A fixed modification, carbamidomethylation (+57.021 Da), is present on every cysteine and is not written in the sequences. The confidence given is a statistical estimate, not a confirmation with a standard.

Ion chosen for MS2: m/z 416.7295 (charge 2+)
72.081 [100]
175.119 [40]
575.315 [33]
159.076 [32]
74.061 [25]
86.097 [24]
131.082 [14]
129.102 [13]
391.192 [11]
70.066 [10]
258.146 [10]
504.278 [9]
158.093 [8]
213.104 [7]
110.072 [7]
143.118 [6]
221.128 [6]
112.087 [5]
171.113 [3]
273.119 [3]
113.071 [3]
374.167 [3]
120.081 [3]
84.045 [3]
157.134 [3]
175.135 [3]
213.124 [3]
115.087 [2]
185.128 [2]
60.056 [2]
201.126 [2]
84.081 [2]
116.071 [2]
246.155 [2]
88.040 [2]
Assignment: TGVALTDR
Certainty: firm
PTMs: none; Chemical formula: C34H61N11O13; Precursor mass error: -0.7 ppm; Explained intensity: 83%; Bonds covered: 5 of 7; Stretches of unproven order: T1-G2, T6-D7
Peak assignments:
- 72.081: Imm-V
- 74.061: a1
- 86.097: Imm-L/I
- 88.040: Imm-D
- 112.087: Imm-R-NH3
- 131.082: a2
- 143.118: internal VA-CO
- 157.134: internal AL-CO
- 158.093: y1-NH3
- 159.076: b2
- 171.113: internal VA
- 175.119: y1
- 185.128: internal AL
- 258.146: b3
- 273.119: y2-NH3
- 374.167: y3-NH3
- 391.192: y3
- 504.278: y4
- 575.315: y5

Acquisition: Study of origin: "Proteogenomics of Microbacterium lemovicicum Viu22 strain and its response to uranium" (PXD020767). The sample derives from Microbacterium sp. LEw-1055. Recorded for this sample: strain: Viu22. Proteins were subjected to digestion with trypsin. The instrument used was Q Exactive HF.